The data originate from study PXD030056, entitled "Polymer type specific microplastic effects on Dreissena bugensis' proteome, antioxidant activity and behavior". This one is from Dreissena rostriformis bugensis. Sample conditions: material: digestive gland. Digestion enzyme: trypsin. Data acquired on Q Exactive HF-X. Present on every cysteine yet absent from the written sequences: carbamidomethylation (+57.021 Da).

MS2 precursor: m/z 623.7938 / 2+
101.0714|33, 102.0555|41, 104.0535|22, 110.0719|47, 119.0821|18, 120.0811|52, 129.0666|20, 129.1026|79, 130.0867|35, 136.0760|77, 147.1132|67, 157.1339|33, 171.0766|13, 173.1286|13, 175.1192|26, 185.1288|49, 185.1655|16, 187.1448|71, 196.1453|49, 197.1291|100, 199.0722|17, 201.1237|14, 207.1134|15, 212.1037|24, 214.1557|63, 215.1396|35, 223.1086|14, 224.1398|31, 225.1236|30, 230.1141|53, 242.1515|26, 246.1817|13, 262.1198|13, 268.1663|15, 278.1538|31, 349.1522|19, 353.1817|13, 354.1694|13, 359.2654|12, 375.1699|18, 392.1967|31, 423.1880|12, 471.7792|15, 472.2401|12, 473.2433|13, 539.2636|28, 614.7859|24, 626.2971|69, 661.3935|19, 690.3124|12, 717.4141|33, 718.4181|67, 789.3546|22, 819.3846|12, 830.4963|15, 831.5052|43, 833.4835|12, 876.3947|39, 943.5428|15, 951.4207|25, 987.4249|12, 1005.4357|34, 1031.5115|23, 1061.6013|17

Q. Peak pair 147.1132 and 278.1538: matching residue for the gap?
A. The step is 131.0406; methionine (M) has residue mass 131.0405 and matches it.

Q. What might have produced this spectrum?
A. {"QLESYSFNMK": 0.99}

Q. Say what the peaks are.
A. 101.0714 (a1+) | 102.0555 (imm E) | 104.0535 (imm M) | 120.0811 (imm F) | 129.1026 (y1-H2O+) | 130.0867 (y1-NH3+) | 136.0760 (imm Y) | 147.1132 (y1+) | 214.1557 (a2+) | 224.1398 (b2-H2O+) | 225.1236 (b2-NH3+) | 242.1515 (b2+) | 262.1198 (int(FN)) | 278.1538 (y2+) | 349.1522 (int(SFN)) | 353.1817 (b3-H2O+) | 354.1694 (b3-NH3+) | 375.1699 (y3-NH3+) | 392.1967 (y3+) | 539.2636 (y4+) | 614.7859 (parent-H2O++) | 626.2971 (y5+) | 690.3124 (b6-H2O+) | 789.3546 (y6+) | 876.3947 (y7+) | 951.4207 (b8-H2O+) | 987.4249 (y8-H2O+) | 1005.4357 (y8+)

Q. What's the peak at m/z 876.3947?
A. Peak m/z 876.3947 -> y7+: the last 7 residues (SYSFNMK), charge 1+.